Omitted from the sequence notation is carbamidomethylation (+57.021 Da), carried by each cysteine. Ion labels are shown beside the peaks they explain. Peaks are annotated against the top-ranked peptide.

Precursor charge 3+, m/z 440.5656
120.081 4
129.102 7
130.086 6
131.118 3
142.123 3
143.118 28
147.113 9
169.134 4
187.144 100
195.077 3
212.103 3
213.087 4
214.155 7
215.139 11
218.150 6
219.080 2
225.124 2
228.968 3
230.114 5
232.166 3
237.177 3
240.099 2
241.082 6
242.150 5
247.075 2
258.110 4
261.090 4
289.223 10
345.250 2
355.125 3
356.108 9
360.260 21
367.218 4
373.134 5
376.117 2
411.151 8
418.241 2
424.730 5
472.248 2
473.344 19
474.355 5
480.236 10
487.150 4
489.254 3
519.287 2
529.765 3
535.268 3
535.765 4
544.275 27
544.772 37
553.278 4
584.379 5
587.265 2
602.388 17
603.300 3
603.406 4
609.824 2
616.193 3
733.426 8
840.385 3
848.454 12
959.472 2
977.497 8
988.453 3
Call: unassigned

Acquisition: The sample: organism: Metallosphaera javensis and Candidatus Micrarchaeota ARM-1; material: whole cells; treatment: co-culture with symbiont ARM-1. The digesting enzyme was trypsin. Instrument: Orbitrap Exploris 480; fragmentation: HCD.